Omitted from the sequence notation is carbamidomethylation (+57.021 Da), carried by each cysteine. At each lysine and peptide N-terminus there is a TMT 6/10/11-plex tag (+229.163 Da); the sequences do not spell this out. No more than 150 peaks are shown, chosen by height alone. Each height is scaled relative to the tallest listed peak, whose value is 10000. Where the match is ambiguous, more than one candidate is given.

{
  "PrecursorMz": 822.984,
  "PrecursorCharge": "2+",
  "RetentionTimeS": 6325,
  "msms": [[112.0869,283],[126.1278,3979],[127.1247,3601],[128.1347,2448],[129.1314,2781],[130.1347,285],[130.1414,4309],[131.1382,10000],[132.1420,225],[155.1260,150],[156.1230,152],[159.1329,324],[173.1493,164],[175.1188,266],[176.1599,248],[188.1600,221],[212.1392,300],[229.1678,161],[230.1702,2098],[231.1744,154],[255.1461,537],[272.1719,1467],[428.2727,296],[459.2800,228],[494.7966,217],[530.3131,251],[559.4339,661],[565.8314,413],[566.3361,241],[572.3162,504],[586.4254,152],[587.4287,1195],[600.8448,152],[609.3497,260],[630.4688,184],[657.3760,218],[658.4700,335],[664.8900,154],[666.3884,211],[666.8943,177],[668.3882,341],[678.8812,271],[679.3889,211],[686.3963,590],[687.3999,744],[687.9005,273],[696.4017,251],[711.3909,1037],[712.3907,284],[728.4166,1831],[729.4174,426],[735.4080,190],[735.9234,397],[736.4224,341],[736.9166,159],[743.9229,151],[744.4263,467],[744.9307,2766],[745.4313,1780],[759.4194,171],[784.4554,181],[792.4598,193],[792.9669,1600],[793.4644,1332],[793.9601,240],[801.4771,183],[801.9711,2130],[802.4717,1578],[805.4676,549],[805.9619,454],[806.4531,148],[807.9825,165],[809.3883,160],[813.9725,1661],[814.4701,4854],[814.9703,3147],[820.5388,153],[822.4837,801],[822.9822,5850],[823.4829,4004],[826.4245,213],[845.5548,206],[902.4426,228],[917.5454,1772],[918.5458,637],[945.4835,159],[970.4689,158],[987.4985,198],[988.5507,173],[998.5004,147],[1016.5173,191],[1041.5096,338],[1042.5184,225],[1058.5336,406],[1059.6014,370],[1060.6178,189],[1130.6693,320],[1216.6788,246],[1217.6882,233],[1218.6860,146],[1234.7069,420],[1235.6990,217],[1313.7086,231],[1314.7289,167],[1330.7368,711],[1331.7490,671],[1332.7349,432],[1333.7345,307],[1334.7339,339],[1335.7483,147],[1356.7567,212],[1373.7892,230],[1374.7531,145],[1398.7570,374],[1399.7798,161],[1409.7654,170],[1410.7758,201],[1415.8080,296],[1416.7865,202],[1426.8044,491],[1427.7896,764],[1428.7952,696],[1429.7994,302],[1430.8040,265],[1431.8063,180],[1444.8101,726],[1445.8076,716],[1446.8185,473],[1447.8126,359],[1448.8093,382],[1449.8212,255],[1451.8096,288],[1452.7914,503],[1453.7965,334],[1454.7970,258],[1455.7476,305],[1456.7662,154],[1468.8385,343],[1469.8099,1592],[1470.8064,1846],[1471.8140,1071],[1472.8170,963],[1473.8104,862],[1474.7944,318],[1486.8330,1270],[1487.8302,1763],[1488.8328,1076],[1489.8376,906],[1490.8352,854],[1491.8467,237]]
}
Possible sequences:
1. KAGSDAAASRPR: confident, 99%
Modifications: only the fixed ones; Chemical formula: C63[13C]8H123N21[15N]2O21; Backbone bonds with an ion: 9 of 11; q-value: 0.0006; Protein match: Large ribosomal subunit protein eL6 (Rpl6, P47911); Observed mass: 1643.953 Da; Residues whose order the peaks leave open: G3-D5
Ion assignments: 175.1188 = y1, 272.1719 = y2, 428.2727 = y3, 657.3760 = y6, 728.4166 = y7, 987.4985 = y10, 1058.5336 = y11, 587.4287 = b1, 658.4700 = b2, 917.5454 = b5, 494.7966 = b6++, 530.3131 = b7++, 565.8314 = b8++, 609.3497 = b9++, 1373.7892 = b10, 687.3999 = b10++, 735.9234 = b11++, 255.1461 = y2-NH3, 711.3909 = y7-NH3, 826.4245 = y8-NH3, 970.4689 = y10-NH3, 1041.5096 = y11-NH3, 1356.7567 = b10-NH3, 678.8812 = b10-NH3++, 559.4339 = a1, 630.4688 = a2, 813.9725 = prec-H2O++, 814.4701 = prec-NH3++, 822.9822 = prec++, 112.0869 = imm(R-NH3), 230.1702 = whole tag, 126.1278 = tag reporter, 127.1247 = tag reporter, 128.1347 = tag reporter, 129.1314 = tag reporter, 130.1347 = tag reporter, 130.1414 = tag reporter, 131.1382 = tag reporter, 132.1420 = tag reporter iso1, 231.1744 = whole tag iso1, 566.3361 = b8++ iso1, 679.3889 = b10-NH3++ iso1, 687.9005 = b10++ iso1, 712.3907 = y7-NH3 iso1, 729.4174 = y7 iso1, 736.4224 = b11++ iso1, 814.9703 = prec-NH3++ iso1, 823.4829 = prec++ iso1, 918.5458 = b5 iso1, 1042.5184 = y11-NH3 iso1

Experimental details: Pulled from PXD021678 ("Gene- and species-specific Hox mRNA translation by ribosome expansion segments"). Organism: Mus musculus. The study asks how a stem-loop in the 5' UTR of mouse Hoxa9 mRNA recruits ribosomes through rRNA expansion segment ES9S. RNA-protein complexes were pulled down with 4xS1m-aptamer fusion RNAs (Hoxa9 elements P3 and P4 in C3H/10T1/2 cell lysate; Hoxa9 IRES180 and an unrelated viral IRES in E11.5 embryo lysate) against an aptamer-only control, and quantified by TMT 6plex. Recorded for this sample: strain: C3H/10T1/2; material: cell lysate; extract: 4xS1m aptamer RNA pulldown, RNase A eluate. Proteolysis was carried out with trypsin. MS/MS on LTQ Orbitrap Elite, fragmentation by HCD.